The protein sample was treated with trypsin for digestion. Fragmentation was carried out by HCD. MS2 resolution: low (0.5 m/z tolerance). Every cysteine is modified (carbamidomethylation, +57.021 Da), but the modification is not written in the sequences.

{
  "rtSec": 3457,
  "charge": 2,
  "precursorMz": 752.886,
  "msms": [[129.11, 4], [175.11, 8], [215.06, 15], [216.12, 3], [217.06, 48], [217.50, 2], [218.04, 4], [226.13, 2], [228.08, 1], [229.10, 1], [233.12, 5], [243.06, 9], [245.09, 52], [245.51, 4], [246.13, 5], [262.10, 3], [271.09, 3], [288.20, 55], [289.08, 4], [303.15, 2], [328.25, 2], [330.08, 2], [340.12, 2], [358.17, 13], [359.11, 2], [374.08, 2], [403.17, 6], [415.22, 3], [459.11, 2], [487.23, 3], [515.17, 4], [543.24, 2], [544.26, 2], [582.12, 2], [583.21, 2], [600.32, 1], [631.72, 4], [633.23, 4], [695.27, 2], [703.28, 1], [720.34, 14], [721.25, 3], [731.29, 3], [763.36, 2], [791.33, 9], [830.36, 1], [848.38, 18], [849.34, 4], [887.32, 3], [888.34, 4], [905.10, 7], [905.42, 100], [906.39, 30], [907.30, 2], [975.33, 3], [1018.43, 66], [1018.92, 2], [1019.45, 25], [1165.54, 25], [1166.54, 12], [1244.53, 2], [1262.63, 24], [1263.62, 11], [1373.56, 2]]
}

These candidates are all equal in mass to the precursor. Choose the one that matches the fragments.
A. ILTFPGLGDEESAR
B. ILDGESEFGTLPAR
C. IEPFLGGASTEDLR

Candidate C.

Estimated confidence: 99%
Assigned peaks:
175.11 → y1
288.20 → y2
403.17 → y3
633.23 → y5
720.34 → y6
791.33 → y7
848.38 → y8
905.42 → y9
1018.43 → y10
1165.54 → y11
1262.63 → y12
631.72 → y12(2+)
243.06 → b2
340.12 → b3
487.23 → b4
600.32 → b5
271.09 → y2-NH3
515.17 → y4-NH3
830.36 → y8-H2O
887.32 → y9-H2O
888.34 → y9-NH3
215.06 → a2
721.25 → y6 isotope
849.34 → y8 isotope
906.39 → y9 isotope
1166.54 → y11 isotope
1263.62 → y12 isotope